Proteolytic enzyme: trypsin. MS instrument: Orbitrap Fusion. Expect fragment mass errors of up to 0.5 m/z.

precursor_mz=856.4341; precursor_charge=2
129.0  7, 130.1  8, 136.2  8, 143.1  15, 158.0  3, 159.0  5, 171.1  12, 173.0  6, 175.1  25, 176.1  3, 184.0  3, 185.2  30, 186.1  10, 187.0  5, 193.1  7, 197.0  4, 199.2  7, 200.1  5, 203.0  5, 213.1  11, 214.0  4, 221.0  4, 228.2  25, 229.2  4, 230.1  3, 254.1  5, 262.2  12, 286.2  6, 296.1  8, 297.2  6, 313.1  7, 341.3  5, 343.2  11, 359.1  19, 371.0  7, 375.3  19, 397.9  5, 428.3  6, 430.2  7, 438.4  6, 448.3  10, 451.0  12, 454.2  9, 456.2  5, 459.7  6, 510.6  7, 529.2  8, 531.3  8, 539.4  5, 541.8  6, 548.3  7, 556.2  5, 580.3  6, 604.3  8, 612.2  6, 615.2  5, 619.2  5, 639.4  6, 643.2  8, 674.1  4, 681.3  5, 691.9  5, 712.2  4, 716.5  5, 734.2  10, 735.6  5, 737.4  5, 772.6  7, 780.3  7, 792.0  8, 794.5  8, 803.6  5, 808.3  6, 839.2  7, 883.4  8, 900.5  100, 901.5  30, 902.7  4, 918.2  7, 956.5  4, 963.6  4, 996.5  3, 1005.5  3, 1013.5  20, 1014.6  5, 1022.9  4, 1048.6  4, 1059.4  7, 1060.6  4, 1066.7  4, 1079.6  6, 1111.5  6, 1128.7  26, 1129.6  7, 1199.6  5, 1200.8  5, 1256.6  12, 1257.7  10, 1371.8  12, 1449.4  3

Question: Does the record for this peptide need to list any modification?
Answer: Negative.

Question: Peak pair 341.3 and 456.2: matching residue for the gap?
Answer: A gap of 114.9 fits aspartate (D), residue mass 115.0.

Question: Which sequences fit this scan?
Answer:
- GLGLDGADLPAQNDISR - high, 99%

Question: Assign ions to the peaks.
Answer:
a2	143.1
b2	171.1
y1	175.1
b3	228.2
y2	262.2
b4	341.3
y3	375.3
a5	428.3
y8++	451.0
b5	456.2
y5	604.3
b8-H2O	681.3
b9-H2O	794.5
y8	900.5
y8 isotope	901.5
y9-NH3	996.5
y9	1013.5
y9 isotope	1014.6
y10	1128.7
y10 isotope	1129.6
y11	1199.6
y12	1256.6
y12 isotope	1257.7
y13	1371.8

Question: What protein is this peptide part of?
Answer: Alpha-methylacyl-CoA racemase (MSMEI_5050, I7GEX0), residues 254 to 270.